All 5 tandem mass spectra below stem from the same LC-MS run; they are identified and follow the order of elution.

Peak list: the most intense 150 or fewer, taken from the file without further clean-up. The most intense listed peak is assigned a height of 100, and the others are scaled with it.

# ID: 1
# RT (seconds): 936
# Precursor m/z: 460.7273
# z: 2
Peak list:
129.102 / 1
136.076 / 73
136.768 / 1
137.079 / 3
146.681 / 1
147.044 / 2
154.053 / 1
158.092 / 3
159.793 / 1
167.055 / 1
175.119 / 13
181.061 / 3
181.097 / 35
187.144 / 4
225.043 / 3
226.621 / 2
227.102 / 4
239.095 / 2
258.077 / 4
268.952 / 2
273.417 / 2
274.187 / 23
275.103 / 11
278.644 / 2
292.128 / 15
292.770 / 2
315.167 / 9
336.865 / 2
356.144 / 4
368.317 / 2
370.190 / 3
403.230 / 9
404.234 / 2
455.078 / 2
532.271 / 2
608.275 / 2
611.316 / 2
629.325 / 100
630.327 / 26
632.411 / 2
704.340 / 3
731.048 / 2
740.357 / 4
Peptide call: YQPEEVR (99%)
Modified residues: none; Error: +0.1 ppm; Matched intensity: 78%
Fragment ions: 136.076 immonium Y | 137.079 immonium Y iso1 | 158.092 y1-NH3 | 175.119 y1 | 227.102 internal-PE | 274.187 y2 | 275.103 b2-NH3 | 292.128 b2 | 315.167 y5(2+) | 356.144 internal-PEE | 370.190 y6-H2O(2+) | 403.230 y3 | 404.234 y3 iso1 | 532.271 y4 | 611.316 y5-H2O | 629.325 y5 | 630.327 y5 iso1 | 740.357 y6-NH3

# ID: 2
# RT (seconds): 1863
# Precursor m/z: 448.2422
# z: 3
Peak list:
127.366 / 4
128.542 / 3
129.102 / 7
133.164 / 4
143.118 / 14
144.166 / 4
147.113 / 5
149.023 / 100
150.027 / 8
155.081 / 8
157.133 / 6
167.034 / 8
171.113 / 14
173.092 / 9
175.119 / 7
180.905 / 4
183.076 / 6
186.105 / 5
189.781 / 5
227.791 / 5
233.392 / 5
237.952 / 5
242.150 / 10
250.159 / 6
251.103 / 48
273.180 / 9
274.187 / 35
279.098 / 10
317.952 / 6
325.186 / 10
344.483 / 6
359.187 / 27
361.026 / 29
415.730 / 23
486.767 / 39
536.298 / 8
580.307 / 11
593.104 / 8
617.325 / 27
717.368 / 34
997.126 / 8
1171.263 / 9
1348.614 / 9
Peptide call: EAAVAAIHQGFTK (99%)
Modified residues: none; Error: +0.5 ppm; Matched intensity: 29%
Fragment ions: 129.102 y1-H2O | 147.113 y1 | 173.092 a2 | 183.076 b2-H2O | 242.150 internal-AAV | 359.187 y6(2+) | 415.730 y7(2+) | 486.767 y9(2+) | 536.298 y10(2+) | 580.307 y5 | 717.368 y6

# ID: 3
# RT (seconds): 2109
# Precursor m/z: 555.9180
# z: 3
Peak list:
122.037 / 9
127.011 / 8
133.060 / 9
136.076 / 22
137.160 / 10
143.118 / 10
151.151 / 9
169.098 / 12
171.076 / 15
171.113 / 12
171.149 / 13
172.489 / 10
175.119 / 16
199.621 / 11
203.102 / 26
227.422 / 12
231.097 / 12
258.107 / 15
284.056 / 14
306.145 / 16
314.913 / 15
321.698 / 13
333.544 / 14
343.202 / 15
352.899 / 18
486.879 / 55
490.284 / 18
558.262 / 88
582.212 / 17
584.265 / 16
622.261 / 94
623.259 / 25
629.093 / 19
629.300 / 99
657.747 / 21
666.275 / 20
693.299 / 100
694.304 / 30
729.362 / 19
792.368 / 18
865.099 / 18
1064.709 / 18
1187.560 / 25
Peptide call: TEESVDAAAVAGGM[Oxidation]EGR (90%)
Modified residues: oxidation on M14; Error: +0.6 ppm; Matched intensity: 50%
Fragment ions: 175.119 y1 | 203.102 a2 | 231.097 b2 | 258.107 internal-DAA | 558.262 y6-CH4SO | 622.261 y6 | 623.259 y6 iso1 | 629.300 y7-CH4SO | 693.299 y7 | 694.304 y7 iso1 | 792.368 y8

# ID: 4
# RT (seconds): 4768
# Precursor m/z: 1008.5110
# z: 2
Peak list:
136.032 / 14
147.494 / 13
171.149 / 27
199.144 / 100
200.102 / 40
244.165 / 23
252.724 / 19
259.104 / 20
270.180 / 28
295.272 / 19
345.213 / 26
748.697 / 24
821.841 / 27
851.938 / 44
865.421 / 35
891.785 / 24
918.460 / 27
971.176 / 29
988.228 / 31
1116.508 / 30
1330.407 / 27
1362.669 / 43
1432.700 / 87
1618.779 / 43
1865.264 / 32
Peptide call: VVAQWAGDGTIAEMELTPK (90%)
Modified residues: none; Error: +2.0 ppm; Matched intensity: 48%
Fragment ions: 171.149 a2 | 199.144 b2 | 200.102 internal-AQ | 244.165 y2 | 270.180 b3 | 345.213 y3 | 918.460 y8 | 1432.700 y14 | 1618.779 y15

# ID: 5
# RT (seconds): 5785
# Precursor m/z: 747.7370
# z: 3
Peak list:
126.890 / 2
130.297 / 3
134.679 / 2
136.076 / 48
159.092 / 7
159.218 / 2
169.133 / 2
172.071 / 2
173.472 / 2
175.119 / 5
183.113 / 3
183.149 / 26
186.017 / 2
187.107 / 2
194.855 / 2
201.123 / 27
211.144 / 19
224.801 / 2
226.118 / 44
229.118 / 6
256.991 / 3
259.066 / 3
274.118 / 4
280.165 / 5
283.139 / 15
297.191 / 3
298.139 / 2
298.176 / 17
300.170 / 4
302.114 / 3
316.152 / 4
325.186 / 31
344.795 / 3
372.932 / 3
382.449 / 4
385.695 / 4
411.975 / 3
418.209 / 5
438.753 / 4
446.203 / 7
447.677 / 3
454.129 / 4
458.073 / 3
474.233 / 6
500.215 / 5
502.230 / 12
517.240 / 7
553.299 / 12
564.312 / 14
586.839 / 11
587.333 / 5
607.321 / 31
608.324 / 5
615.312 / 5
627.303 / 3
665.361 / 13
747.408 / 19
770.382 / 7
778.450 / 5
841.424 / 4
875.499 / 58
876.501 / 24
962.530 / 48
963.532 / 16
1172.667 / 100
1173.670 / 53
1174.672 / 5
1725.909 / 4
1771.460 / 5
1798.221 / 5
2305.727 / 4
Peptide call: DLPQVPANYAPLSPLTFIER (90%)
Modified residues: none; Error: +2.3 ppm; Matched intensity: 78%
Fragment ions: 136.076 immonium Y | 175.119 y1 | 183.149 internal-LP-CO | 201.123 a2 | 211.144 internal-LP | 226.118 internal-PQ | 229.118 b2 | 283.139 internal-PAN | 298.176 a3 | 325.186 internal-PQV | 446.203 internal-PANY | 517.240 internal-PANYA | 553.299 b5 | 564.312 y4 | 586.839 y10(2+) | 607.321 internal-PQVPAN | 608.324 internal-PQVPAN iso1 | 665.361 y5 | 778.450 y6 | 875.499 y7 | 876.501 y7 iso1 | 962.530 y8 | 963.532 y8 iso1 | 1172.667 y10 | 1173.670 y10 iso1 | 1174.672 y10 iso2

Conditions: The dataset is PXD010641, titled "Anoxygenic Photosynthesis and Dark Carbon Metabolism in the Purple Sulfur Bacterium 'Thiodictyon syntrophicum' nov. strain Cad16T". The sample material stems from Candidatus Thiodictyon syntrophicum str. Cad16. Purple sulfur bacterium str. Cad16T cultures were incubated in dialysis bags in the Lake Cadagno chemocline for three months. Samples were taken during day (light) and night (dark) to compare the proteome by label-free quantitative proteomics. Protease for the digest: trypsin. Mass spectrometer: Q Exactive. Fragmentation method: HCD.